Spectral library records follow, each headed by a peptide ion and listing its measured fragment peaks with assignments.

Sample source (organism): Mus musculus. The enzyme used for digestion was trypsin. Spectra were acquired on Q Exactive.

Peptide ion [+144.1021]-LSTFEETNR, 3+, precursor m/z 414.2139
#1 [102.0550]=19 <imm. E>
#2 [110.0710]=2
#3 [112.0870]=3 <imm. R-NH3>
#4 [120.0810]=100 <imm. F>
#5 [130.0500]=3
#6 [136.0760]=3
#7 [140.0710]=2
#8 [145.1090]=18 <intact tag>
#9 [157.0720]=3
#10 [158.0930]=7 <y(1)-NH3>
#11 [167.0820]=2
#12 [175.1190]=26 <y(1)>
#13 [185.0920]=3
#14 [195.0770]=5
#15 [212.1030]=3
#16 [213.0870]=6 <ET-H2O internal>
#17 [214.1430]=6
#18 [216.0980]=4 <TN internal>
#19 [228.1820]=2
#20 [230.1980]=8 <a(1)>
#21 [231.0980]=2 <ET internal>
#22 [238.0820]=3
#23 [241.0820]=5
#24 [255.1090]=10
#25 [258.1930]=15 <b(1)>
#26 [272.1360]=14 <y(2)-NH3>
#27 [289.1620]=12 <y(2)>
#28 [291.2150]=5
#29 [315.2150]=2
#30 [327.2150]=7 <b(2)-H2O>
#31 [345.2250]=9 <b(2)>
#32 [346.1840]=3
#33 [356.1560]=5
#34 [372.1990]=2 <y(3)-H2O>
#35 [373.1830]=6 <y(3)-NH3>
#36 [384.2370]=4
#37 [386.2890]=9
#38 [390.2100]=33 <y(3)>
#39 [393.1410]=2
#40 [398.2520]=4
#41 [400.2680]=3
#42 [402.2470]=11
#43 [410.2520]=16
#44 [418.2780]=9 <a(3)>
#45 [426.2590]=2
#46 [428.2630]=41 <b(3)-H2O>
#47 [446.2730]=24 <b(3)>
#48 [483.2320]=2
#49 [484.2140]=2
#50 [501.2420]=14 <y(4)-H2O>
#51 [502.2280]=2 <y(4)-NH3>
#52 [519.2530]=33 <y(4)>
#53 [521.3210]=4
#54 [547.3370]=3
#55 [549.3150]=2
#56 [565.3480]=8 <a(4)>
#57 [575.3320]=5 <b(4)-H2O>
#58 [593.3430]=3 <b(4)>
#59 [612.2740]=6
#60 [613.2640]=2
#61 [630.2850]=16 <y(5)-H2O>
#62 [648.2960]=18 <y(5)>
#63 [684.4030]=2
#64 [722.3860]=2 <b(5)>
Confidence: very high, 99%

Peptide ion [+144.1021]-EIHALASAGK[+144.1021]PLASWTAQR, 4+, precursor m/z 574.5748
#1 [104.0530]=5
#2 [110.0710]=19 <imm. H>
#3 [133.0610]=7
#4 [136.0760]=6
#5 [145.1080]=21 <intact tag>
#6 [157.1340]=8
#7 [159.0920]=13 <imm. W>
#8 [175.1190]=25 <y(1)>
#9 [228.1820]=9
#10 [248.6540]=49
#11 [262.6510]=100 <b(3)++>
#12 [274.1520]=14 <b(1)>
#13 [283.1400]=10
#14 [284.1720]=7
#15 [286.1510]=5 <y(2)-NH3>
#16 [291.2150]=8
#17 [292.1780]=21
#18 [298.1700]=55 <b(4)++>
#19 [330.2260]=10 <GK[+144.1021] internal>
#20 [337.2040]=8
#21 [340.7140]=17
#22 [354.7120]=16 <b(5)++>
#23 [357.2620]=7
#24 [374.2150]=8 <y(3)>
#25 [387.2360]=24 <b(2)>
#26 [390.2300]=8 <b(6)++>
#27 [401.2630]=7 <AGK[+144.1021] internal>
#28 [424.7410]=7 <b(7)-H2O++>
#29 [440.2990]=5
#30 [446.2520]=9
#31 [458.3100]=9
#32 [460.2990]=7
#33 [463.2790]=6
#34 [475.2630]=19 <y(4)>
#35 [488.2950]=17 <SAGK[+144.1021] internal>
#36 [496.3010]=14 <a(3)>
#37 [521.3130]=5
#38 [524.2950]=48 <b(3)>
#39 [531.3360]=7
#40 [546.3160]=12
#41 [559.3330]=19
#42 [576.3480]=9
#43 [595.3330]=36 <b(4)>
#44 [651.3760]=6 <y(10)++>
#45 [661.3430]=8 <y(5)>
#46 [672.4170]=6
#47 [673.4000]=10 <b(11)-H2O++>
#48 [678.3240]=7
#49 [679.8870]=12 <y(11)++>
#50 [715.4060]=13 <y(12)++>
#51 [748.3740]=17 <y(6)>
#52 [758.9220]=29 <y(13)++>
#53 [769.4720]=5
#54 [785.4800]=10
#55 [791.4080]=6
#56 [794.4400]=30 <y(14)++>
#57 [804.3860]=16
#58 [819.4120]=17 <y(7)>
#59 [850.9820]=6 <y(15)++>
#60 [904.4950]=11
#61 [932.4950]=6 <y(8)>
#62 [1003.5650]=10
#63 [1029.5480]=69 <y(9)>
#64 [1443.7729]=6
Confidence: very high, 99%